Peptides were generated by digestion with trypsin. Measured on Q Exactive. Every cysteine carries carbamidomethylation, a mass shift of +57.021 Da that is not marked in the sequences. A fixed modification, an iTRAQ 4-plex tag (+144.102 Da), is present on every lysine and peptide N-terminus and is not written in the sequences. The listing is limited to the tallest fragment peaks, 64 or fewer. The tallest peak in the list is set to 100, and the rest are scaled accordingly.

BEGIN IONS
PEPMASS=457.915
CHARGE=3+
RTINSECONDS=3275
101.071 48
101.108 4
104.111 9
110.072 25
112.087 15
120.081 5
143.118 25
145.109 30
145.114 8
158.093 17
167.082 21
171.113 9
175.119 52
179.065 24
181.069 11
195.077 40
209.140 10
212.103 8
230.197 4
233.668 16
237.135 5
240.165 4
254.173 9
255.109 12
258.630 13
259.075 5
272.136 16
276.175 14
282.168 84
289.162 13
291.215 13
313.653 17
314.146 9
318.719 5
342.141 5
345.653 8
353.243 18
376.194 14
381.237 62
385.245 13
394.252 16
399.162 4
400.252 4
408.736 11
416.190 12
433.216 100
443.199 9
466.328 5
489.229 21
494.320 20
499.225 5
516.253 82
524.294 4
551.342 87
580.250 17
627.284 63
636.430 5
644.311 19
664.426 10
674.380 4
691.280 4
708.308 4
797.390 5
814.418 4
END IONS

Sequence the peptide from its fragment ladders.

The precursor appears at m/z 457.915 with charge 3+; its neutral mass is 1370.723 Da.

With water plus a proton (19.018) as the starting point, the y ladder from the C-terminus reads:
y1 175.119: +156.101 = R
y2 289.162: +114.043 = N
y3 376.194: +87.032 = S
y4 433.216: +57.022 = G
y5 580.250: +147.034 = M(+15.99)
y6 708.308: +128.058 = Q
Subtract the last y ion from the whole peptide (MH+): 663.42 = a gap that this step does not resolve

b ions read from the N-terminal end; the starting point is a proton (1.007):
b1 282.168: +281.161 = H with the terminal +144.10
b2 381.237: +99.069 = V
b3 494.320: +113.083 = L/I
b4 551.342: +57.022 = G
b5 664.426: +113.084 = L/I

The matched peptide reads HVIGLQM[+15.9949]GSNR and has a calculated mass of 1370.721 Da. Note that the steps do not separate L from I.

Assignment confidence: firm, 99%
Annotated peaks: 433.216: y4, 551.342: b4, 282.168: b1, 516.253: y5-64, 381.237: b2, 175.119: y1, 101.071: Q immonium, 145.109: cleaved tag, 143.118: IG-28 internal, 110.072: H immonium, 494.320: b3, 644.311: y6-64, 353.243: a2, 158.093: y1-17, 580.250: y5, 272.136: y2-17, 112.087: R-17 immonium, 276.175: b4^2, 376.194: y3, 289.162: y2, 416.190: y4-17, 664.426: b5, 254.173: a1, 171.113: IG internal, 345.653: y6-18^2, 636.430: a5, 466.328: a3, 814.418: y8-64, 691.280: y6-17, 708.308: y6